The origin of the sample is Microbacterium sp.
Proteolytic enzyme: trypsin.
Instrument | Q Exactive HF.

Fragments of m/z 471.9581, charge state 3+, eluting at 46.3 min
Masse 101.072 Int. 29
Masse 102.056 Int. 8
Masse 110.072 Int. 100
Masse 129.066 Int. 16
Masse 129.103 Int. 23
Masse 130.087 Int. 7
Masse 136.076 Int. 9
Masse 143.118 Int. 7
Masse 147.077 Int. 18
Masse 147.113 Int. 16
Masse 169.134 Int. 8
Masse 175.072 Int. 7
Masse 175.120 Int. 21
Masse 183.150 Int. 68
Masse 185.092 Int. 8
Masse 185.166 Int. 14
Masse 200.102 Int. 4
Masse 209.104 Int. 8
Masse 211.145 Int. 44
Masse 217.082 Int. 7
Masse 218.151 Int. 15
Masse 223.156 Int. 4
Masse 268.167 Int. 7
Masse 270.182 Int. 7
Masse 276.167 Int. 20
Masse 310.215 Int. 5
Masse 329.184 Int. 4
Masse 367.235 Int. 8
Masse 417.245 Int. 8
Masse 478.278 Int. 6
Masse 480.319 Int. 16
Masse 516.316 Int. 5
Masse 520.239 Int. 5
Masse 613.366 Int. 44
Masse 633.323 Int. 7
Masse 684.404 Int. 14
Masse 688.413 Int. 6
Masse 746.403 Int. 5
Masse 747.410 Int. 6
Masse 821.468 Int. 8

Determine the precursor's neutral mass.
Using (m/z − 1.00728) × 3, the mass is 1412.852 Da.

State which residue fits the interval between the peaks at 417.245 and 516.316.
The gap is 99.071, which matches valine (V), residue mass 99.068.

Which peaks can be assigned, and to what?
147.113,y1 +K
218.151,y2 +A
417.245,y4 +AQ
516.316,y5 +V
613.366,y6 +P
684.404,y7 +A
821.468,y8 +H
211.145,b2 +LP
480.319,b5 +LVG
129.103,y1-H2O
130.087,y1-NH3
329.184,y3-NH3
183.150,a2
200.102,int(AQ)
209.104,int(HA)
268.167,int(APV)
270.182,int(LVG)
310.215,int(PLV)
367.235,int(PLVG)
101.072,imm(Q)
110.072,imm(H)

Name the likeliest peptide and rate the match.
LPLVGIHAPVAQAK
Conf.: 0.99

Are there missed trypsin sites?
It has none.

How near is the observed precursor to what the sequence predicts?
The calculated m/z is 471.9574, so the error is +1.5 ppm.

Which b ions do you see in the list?
b2 and b5.

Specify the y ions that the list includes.
y1, y2, y4, y5, y6, y7 and y8.